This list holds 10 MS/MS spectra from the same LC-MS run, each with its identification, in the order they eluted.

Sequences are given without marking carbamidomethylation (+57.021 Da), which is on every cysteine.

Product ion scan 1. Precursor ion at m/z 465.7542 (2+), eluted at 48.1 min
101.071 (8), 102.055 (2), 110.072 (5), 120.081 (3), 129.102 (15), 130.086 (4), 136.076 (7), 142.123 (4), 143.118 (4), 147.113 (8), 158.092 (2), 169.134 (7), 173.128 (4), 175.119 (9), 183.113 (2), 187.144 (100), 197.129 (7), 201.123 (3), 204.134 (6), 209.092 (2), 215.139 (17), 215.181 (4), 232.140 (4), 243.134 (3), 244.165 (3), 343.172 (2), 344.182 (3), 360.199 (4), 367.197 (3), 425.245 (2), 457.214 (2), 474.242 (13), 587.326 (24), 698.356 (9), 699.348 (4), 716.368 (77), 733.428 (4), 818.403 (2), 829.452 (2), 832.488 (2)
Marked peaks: {"imm Q": 101.071, "imm E": 102.055, "y1-NH3": 158.092, "y1": 175.119, "a2": 187.144, "b2-H2O": 197.129, "b2": 215.139, "y2": 232.140, "internal IE": 243.134, "y3-NH3": 343.172, "b3": 344.182, "y3": 360.199, "y4-NH3": 457.214, "y4": 474.242, "y5": 587.326, "y6-H2O": 698.356, "y6-NH3": 699.348, "y6": 716.368, "y7": 829.452}
Possible sequences:
* TIELNQGR, almost certain, 99%
Modified residues: none
Mass error: +0.9 ppm

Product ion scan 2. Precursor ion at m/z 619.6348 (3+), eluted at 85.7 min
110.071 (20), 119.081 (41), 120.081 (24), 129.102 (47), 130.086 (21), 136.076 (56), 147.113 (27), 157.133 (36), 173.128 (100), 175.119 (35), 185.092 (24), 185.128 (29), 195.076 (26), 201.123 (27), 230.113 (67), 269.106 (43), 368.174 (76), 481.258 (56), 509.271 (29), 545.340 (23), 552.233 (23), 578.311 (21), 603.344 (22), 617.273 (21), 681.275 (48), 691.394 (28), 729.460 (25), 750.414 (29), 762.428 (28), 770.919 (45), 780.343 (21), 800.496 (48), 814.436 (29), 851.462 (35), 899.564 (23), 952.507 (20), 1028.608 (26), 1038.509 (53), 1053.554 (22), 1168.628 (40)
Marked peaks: {"imm H": 110.071, "y1-H2O": 129.102, "y1-NH3": 130.086, "y1": 147.113, "b2": 269.106, "b3": 368.174, "b4": 481.258, "y4": 552.233, "b5": 578.311, "y5-CH4SO": 617.273, "y5": 681.275, "b6": 691.394, "b7": 762.428, "y6": 780.343}
Possible sequences:
* MHVIPLANSNVEEM(ox)EK, almost certain, 99%
Modified residues: oxidation on M14
Mass error: +0.9 ppm

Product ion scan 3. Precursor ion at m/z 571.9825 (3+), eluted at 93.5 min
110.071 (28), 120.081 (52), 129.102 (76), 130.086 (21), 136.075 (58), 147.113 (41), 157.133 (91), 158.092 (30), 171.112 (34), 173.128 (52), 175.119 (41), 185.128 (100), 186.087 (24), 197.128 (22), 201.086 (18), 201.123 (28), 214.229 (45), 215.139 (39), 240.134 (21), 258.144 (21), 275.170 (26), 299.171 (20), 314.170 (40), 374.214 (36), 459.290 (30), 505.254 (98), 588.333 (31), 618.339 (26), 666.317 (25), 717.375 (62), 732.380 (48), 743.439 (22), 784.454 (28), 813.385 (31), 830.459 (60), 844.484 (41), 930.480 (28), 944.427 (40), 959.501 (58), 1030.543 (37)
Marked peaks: {"y1-NH3": 158.092, "b2": 171.112, "y1": 175.119, "y3": 374.214, "y4": 505.254, "y5": 618.339, "y6": 732.380, "b8": 784.454, "y8": 930.480}
Possible sequences:
* LGADKVVTPTNIMAQR, highly likely, 90%
Modified residues: none
Mass error: +0.8 ppm
Looks chimeric with: LAELEEALQK (2+), giving y1 147.113, b2 185.128, y2 275.170, b3 314.170, y4 459.290, y5 588.333, y6 717.375, y7 830.459, y8 959.501, y9 1030.543

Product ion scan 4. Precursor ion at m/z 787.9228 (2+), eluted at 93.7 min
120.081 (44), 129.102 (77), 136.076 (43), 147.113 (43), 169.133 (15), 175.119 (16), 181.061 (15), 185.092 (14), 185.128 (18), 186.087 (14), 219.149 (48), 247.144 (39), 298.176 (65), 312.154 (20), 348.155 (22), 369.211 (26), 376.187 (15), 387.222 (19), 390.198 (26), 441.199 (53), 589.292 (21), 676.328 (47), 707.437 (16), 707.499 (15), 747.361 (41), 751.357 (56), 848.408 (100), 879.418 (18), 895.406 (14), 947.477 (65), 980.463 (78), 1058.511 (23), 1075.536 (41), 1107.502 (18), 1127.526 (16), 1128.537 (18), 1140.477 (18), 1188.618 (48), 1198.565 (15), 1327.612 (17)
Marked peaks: {"y1-H2O": 129.102, "y1": 147.113, "b2-H2O": 185.092, "internal LA": 185.128, "b3-H2O": 298.176, "b4-H2O": 369.211, "b4": 387.222, "y4": 390.198, "y6": 589.292, "y7": 676.328, "y8": 747.361, "y9": 848.408, "y10": 947.477, "y11-NH3": 1058.511, "y11": 1075.536, "y12": 1188.618}
Possible sequences:
* TTLALQVTASAQADGK, almost certain, 99%
Modified residues: none
Mass error: -0.1 ppm

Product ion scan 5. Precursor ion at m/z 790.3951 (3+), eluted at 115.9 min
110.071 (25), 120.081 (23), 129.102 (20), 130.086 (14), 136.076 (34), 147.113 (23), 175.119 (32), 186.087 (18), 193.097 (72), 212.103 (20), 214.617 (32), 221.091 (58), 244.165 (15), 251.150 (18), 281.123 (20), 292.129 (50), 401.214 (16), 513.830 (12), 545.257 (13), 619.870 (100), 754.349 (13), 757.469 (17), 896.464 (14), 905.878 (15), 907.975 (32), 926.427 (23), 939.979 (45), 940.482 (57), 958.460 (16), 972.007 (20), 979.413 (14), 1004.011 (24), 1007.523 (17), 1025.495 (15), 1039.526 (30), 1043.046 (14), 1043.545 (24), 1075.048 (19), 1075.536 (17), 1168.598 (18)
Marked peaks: {"imm F": 120.081, "imm Y": 136.076, "y1": 175.119, "a2": 193.097, "b2": 221.091, "y8++": 513.830, "y10++": 619.870, "y6": 757.469, "y18++": 1075.048}
Possible sequences:
* GYGTQSQMYDPDRIPFPLKR, highly likely, 90%
Modified residues: none
Mass error: +0.0 ppm

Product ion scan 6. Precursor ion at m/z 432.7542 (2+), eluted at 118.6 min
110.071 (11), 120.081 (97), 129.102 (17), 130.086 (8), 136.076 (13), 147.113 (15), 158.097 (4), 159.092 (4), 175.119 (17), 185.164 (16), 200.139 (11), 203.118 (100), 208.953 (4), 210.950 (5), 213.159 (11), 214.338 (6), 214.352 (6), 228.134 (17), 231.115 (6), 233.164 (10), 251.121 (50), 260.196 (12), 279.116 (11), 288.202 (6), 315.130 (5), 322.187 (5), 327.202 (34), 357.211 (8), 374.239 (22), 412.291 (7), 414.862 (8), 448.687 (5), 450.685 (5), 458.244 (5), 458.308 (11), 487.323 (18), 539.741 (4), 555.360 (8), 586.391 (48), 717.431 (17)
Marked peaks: {"imm F": 120.081, "y1-H2O": 129.102, "y1-NH3": 130.086, "y1": 147.113, "internal VI-CO": 185.164, "internal IN-CO": 200.139, "internal VI": 213.159, "internal IN": 228.134, "internal MV": 231.115, "a2": 251.121, "y2": 260.196, "b2": 279.116, "internal VIN": 327.202, "y3-NH3": 357.211, "y3": 374.239, "internal MVIN": 458.244, "y4": 487.323, "y5": 586.391, "y6": 717.431}
Possible sequences:
* FMVINIK, almost certain, 99%
Modified residues: none
Mass error: -0.1 ppm

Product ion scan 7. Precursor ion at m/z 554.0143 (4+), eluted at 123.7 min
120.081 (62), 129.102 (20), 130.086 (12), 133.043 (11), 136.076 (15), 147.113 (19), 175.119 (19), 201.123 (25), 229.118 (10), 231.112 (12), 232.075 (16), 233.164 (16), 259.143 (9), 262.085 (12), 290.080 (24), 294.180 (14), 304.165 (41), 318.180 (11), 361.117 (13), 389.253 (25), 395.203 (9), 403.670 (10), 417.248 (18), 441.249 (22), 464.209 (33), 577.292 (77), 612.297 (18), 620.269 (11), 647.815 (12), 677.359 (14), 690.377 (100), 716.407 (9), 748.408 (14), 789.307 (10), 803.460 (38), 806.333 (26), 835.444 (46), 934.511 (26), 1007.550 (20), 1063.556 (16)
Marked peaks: {"imm F": 120.081, "y1-H2O": 129.102, "y1-NH3": 130.086, "imm C(cam)": 133.043, "y1": 147.113, "y2": 294.180, "internal ACE": 361.117, "internal SGHI": 395.203, "b7++": 403.670, "y3": 441.249, "y10++": 612.297, "b5": 620.269, "y11++": 647.815, "y6": 748.408, "b7-NH3": 789.307, "b7": 806.333, "y7": 835.444, "y8": 934.511, "y9": 1063.556}
Possible sequences:
* M(ox)KETNADLACEVSGHIFFK, almost certain, 99%
Modified residues: oxidation on M1
Mass error: -0.5 ppm

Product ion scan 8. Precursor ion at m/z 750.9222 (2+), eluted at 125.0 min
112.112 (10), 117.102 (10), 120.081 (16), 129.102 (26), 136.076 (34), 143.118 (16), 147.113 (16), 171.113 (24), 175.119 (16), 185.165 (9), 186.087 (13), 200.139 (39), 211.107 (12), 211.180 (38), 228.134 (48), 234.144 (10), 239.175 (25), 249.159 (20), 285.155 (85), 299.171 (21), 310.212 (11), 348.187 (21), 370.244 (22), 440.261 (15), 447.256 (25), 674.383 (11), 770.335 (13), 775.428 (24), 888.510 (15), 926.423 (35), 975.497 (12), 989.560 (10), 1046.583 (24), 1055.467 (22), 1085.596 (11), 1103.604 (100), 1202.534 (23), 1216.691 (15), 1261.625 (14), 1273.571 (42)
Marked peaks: {"y1-H2O": 129.102, "a2": 143.118, "y1": 147.113, "b2": 171.113, "internal AN": 186.087, "internal NI-CO": 200.139, "internal NI": 228.134, "y2": 234.144, "b3": 285.155, "internal ANI": 299.171, "y3": 348.187, "y4": 447.256, "y6": 674.383, "y7": 775.428, "y8": 888.510, "y9": 989.560, "y10": 1046.583, "y11-H2O": 1085.596, "y11": 1103.604, "y12": 1216.691}
Possible sequences:
* VANIGGTITNIVNSK, almost certain, 99%
Modified residues: none
Mass error: -0.6 ppm

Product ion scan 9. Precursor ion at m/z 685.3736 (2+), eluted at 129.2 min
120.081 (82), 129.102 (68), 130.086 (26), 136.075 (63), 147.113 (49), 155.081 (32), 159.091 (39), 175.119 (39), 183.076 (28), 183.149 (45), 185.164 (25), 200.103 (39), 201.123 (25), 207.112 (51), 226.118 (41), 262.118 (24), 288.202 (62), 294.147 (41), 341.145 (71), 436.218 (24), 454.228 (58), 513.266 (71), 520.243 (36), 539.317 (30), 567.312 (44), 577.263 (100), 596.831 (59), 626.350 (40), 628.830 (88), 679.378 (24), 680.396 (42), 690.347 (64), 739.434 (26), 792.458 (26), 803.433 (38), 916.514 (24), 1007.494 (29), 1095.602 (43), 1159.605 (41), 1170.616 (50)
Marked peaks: {"y1-H2O": 129.102, "y1-NH3": 130.086, "y1": 147.113, "a2": 183.149, "internal PGA": 226.118, "y2": 294.147, "internal PGAD": 341.145, "b5-H2O": 436.218, "b5": 454.228, "y5-CH4SO": 513.266, "y4": 520.243, "a6": 539.317, "b6": 567.312, "y5": 577.263, "y12-CH4SO++": 596.831, "y6-CH4SO": 626.350, "y12++": 628.830, "b7": 680.396, "y6": 690.347, "y7-CH4SO": 739.434, "y7": 803.433, "y8": 916.514, "y11-CH4SO": 1095.602, "y11": 1159.605}
Possible sequences:
* LPGADLLLGPEM(ox)K, almost certain, 99%
Modified residues: oxidation on M12
Mass error: +0.3 ppm

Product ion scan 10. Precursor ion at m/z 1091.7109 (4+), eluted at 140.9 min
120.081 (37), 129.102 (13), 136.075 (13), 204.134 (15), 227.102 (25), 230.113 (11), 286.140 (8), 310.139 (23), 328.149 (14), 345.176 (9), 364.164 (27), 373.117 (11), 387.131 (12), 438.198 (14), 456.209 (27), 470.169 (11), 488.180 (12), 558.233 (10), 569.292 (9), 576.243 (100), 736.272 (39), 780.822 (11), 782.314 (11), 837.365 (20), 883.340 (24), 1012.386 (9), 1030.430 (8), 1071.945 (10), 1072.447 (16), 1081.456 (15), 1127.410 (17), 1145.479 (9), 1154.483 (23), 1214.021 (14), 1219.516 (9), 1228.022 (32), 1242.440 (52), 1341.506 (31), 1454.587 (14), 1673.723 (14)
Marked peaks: {"imm F": 120.081, "y1-H2O": 129.102, "imm Y": 136.075, "y2": 204.134, "internal PE": 227.102, "internal TQ": 230.113, "b3": 286.140, "internal PET-H2O": 310.139, "internal PET": 328.149, "internal KDT": 345.176, "y3": 364.164, "internal CPD": 373.117, "internal PCE": 387.131, "internal PETQ": 456.209, "internal PCET": 488.180, "y5-H2O": 558.233, "internal PETQL": 569.292, "y5": 576.243, "y6": 736.272, "b13++": 780.822, "internal PCETFF": 782.314, "b14++": 837.365, "y7": 883.340, "y8": 1012.386, "b17++": 1030.430, "b18-H2O++": 1071.945, "b18-NH3++": 1072.447, "y9": 1127.410, "b19-H2O++": 1145.479, "b19++": 1154.483, "b20++": 1228.022, "y10": 1242.440, "y11": 1341.506, "y12": 1454.587, "b14": 1673.723}
Possible sequences:
* GDIYKDTYSGHYCIPCETFFPETQLVDDEFCPDCGK, highly likely, 90%
Modified residues: only the fixed ones
Mass error: -0.5 ppm

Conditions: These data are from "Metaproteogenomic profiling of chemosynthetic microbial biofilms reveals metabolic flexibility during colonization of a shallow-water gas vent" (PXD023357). Proteins extracted in Laemmli buffer with DTT, sonication, 95 °C, then urea; SDS-PAGE in-gel tryptic digest; label-free nanoLC-MS/MS on C18 with Q Exactive HF, data-dependent top-20 HCD; X!Tandem search against metagenomes. The peptides result from digestion with trypsin.